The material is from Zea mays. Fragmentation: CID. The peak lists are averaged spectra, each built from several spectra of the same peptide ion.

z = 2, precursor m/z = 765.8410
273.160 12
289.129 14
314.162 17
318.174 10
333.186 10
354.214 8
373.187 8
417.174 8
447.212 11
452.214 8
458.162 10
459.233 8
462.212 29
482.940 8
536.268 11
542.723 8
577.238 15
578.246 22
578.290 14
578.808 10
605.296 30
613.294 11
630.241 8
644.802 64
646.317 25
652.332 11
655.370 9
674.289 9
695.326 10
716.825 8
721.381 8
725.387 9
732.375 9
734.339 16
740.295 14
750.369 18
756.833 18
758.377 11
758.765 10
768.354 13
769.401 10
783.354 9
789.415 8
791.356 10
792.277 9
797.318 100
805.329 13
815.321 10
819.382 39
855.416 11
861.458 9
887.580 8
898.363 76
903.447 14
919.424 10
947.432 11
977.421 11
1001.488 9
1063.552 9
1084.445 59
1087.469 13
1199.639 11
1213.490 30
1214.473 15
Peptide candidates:
* FGLEWTGYDGEEK (prob. 99%)
Modified residues: none
Elemental formula: C70H95N15O24
Calculated mass: 1529.6674 Da
Matched intensity: 40%
Bond coverage: 7 of 12
Stretches of unproven order: F1-L3, G10-K13
Marked peaks:
273.160 12 unassigned
289.129 14 unassigned
314.162 17 unassigned
318.174 10 b3
333.186 10 unassigned
354.214 8 unassigned
373.187 8 unassigned
417.174 8 internal EWT
447.212 11 b4
452.214 8 unassigned
458.162 10 unassigned
459.233 8 unassigned
462.212 29 y4
482.940 8 unassigned
536.268 11 unassigned
542.723 8 y9^2+
577.238 15 y5
578.246 22 unassigned
578.290 14 unassigned
578.808 10 unassigned
605.296 30 unassigned
613.294 11 unassigned
630.241 8 unassigned
644.802 64 unassigned
646.317 25 unassigned
652.332 11 unassigned
655.370 9 unassigned
674.289 9 unassigned
695.326 10 unassigned
716.825 8 unassigned
721.381 8 unassigned
725.387 9 unassigned
732.375 9 unassigned
734.339 16 b6
740.295 14 y6
750.369 18 unassigned
756.833 18 precursor-18^2+
758.377 11 unassigned
758.765 10 unassigned
768.354 13 unassigned
769.401 10 unassigned
783.354 9 unassigned
789.415 8 unassigned
791.356 10 b7
792.277 9 unassigned
797.318 100 y7
805.329 13 unassigned
815.321 10 unassigned
819.382 39 unassigned
855.416 11 unassigned
861.458 9 unassigned
887.580 8 unassigned
898.363 76 y8
903.447 14 unassigned
919.424 10 unassigned
947.432 11 unassigned
977.421 11 unassigned
1001.488 9 unassigned
1063.552 9 unassigned
1084.445 59 y9
1087.469 13 unassigned
1199.639 11 unassigned
1213.490 30 y10
1214.473 15 y10 isotope